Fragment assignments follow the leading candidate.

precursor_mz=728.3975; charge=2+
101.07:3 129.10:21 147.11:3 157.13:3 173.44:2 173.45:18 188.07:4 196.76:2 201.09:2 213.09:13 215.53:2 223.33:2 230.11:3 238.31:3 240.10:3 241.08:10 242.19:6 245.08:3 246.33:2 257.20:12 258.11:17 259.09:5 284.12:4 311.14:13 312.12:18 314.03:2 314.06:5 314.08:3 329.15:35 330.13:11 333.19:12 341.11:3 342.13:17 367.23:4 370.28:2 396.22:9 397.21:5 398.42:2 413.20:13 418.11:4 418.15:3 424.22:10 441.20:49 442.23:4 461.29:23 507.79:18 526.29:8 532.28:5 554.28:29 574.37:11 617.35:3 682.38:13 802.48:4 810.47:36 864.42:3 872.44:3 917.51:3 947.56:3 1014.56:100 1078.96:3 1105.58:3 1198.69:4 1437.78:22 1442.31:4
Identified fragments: {"333.19": "y2 +KW", "461.29": "y3 +K", "574.37": "y4 +I", "802.48": "y6 +EV", "917.51": "y7 +D", "1014.56": "y8 +P", "507.79": "y8(2+)", "1198.69": "y10 +AI", "258.11": "b2 +QE", "329.15": "b3 +A", "442.23": "b4 +I", "240.10": "b2-H2O", "241.08": "b2-NH3", "311.14": "b3-H2O", "312.12": "b3-NH3", "424.22": "b4-H2O", "864.42": "b8-H2O", "1105.58": "b10-H2O", "617.35": "b11-H2O(2+)", "101.07": "a1", "230.11": "a2", "201.09": "EA internal", "213.09": "PD internal", "242.19": "IK internal", "257.20": "KK internal", "342.13": "PDE internal", "370.28": "IKK internal", "397.21": "AIPD internal", "441.20": "PDEV internal", "554.28": "PDEVI internal", "682.38": "PDEVIK internal"}
Peptide candidates:
* QEAIPDEVIKKW - 99%
Theoretical neutral mass: 1454.7769 Da | Error: +2.4 ppm | Matched intensity: 67% | Cleavages seen: 8 of 11 | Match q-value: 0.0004 | Taxon: Homo sapiens | Measured neutral mass: 1454.780 Da

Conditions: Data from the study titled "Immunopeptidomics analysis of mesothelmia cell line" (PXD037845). The sample analysed here came from Homo sapiens. The spectra come from peptides that were not subjected to protease digestion. Data acquired on Orbitrap Fusion.